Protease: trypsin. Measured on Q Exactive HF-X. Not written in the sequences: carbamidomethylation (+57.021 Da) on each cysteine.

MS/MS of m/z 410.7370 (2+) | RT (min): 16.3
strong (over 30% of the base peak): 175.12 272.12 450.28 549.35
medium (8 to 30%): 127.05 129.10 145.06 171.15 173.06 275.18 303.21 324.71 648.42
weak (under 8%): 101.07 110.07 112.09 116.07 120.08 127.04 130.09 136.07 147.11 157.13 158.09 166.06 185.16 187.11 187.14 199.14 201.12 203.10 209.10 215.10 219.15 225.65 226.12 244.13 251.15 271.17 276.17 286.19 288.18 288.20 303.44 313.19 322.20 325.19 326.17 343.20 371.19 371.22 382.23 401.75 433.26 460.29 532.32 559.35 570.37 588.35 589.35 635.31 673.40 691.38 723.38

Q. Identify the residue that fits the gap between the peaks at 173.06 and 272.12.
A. The separation is 99.06, consistent with valine (V) at residue mass 99.07.

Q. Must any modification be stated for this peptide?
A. No reportable modification.

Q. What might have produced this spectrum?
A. GDVVFKR
Match probability: 99%

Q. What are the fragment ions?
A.
  112.09 R-17 immonium
  120.08 F immonium
  145.06 a2
  158.09 y1-17
  171.15 int. VV-28
  173.06 b2
  175.12 y1
  187.11 int. DV-28
  199.14 int. VV
  215.10 int. DV
  244.13 a3
  272.12 b3
  275.18 y4^2+
  276.17 int. FK
  286.19 y2-17
  303.21 y2
  324.71 y5^2+
  343.20 a4
  371.19 b4
  382.23 y6^2+
  433.26 y3-17
  450.28 y3
  532.32 y4-17
  549.35 y4
  648.42 y5

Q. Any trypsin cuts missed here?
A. The chain stayed uncut after K6, which makes 1.

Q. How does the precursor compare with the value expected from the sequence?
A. Calculated m/z: 410.7374; error: -1.0 ppm.